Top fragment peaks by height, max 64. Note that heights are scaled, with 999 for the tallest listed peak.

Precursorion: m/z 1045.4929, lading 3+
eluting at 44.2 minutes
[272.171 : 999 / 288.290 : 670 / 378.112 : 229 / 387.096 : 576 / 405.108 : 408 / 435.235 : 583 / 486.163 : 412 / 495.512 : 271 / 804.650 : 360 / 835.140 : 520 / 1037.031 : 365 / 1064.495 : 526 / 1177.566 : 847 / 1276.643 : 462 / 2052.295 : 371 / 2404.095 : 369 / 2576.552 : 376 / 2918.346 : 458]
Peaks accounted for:
  272.171 y2
  387.096 b3-H2O
  405.108 b3
  435.235 y3
  486.163 b4-H2O
  1064.495 y8
  1177.566 y9
  1276.643 y10
Leading candidate: EC(+57.02)DVYGTVDFIFGNAAVVLQNC(+57.02)NLYPR
How sure: 60%

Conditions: The enzyme used for digestion was trypsin. Instrument: Q Exactive, HCD.